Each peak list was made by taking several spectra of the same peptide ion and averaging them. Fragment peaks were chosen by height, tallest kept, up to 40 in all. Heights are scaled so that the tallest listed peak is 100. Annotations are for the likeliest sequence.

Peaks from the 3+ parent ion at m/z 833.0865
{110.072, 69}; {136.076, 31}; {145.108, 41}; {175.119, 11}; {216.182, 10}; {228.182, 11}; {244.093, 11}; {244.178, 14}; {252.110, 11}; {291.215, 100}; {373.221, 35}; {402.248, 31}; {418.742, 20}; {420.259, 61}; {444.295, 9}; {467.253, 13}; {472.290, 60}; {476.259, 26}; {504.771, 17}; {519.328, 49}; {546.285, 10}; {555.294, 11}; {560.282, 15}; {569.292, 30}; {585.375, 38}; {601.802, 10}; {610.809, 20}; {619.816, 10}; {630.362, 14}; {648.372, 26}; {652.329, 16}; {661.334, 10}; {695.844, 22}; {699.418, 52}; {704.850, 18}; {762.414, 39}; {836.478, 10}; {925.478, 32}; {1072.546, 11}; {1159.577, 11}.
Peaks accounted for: 291.215 -> y1+ +K[iTRAQ4plex]; 420.259 -> y2+ +E; 519.328 -> y3+ +V; 648.372 -> y4+ +E; 762.414 -> y5+ +N; 925.478 -> y6+ +Y; 1072.546 -> y7+ +F; 1159.577 -> y8+ +S; 244.178 -> b1+ +[iTRAQ4plex]-V; 373.221 -> b2+ +E; 472.290 -> b3+ +V; 585.375 -> b4+ +L; 699.418 -> b5+ +N; 836.478 -> b6+ +H; 418.742 -> b6++; 402.248 -> y2-H2O+; 630.362 -> y4-H2O+; 467.253 -> b7-NH3++; 560.282 -> b9-NH3++; 610.809 -> b10-NH3++; 661.334 -> b11-NH3++; 704.850 -> b12-NH3++; 216.182 -> a1+; 444.295 -> a3+; 244.093 -> int(NE); 252.110 -> int(NH); 110.072 -> imm H; 136.076 -> imm Y; 145.108 -> cleaved tag
Likeliest peptide: [iTRAQ4plex]-VEVLNHNGETTSFYNEVEK[iTRAQ4plex], probability 99%
PTMs: an iTRAQ 4-plex tag on the N-terminus and an iTRAQ 4-plex tag on K19
Formula: C104[13C]6H169N27[15N]2O37
Residues the ladder does not order: N7-T11

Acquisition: The analysed material came from Plasmodium falciparum. The technique used to fragment the peptides was HCD.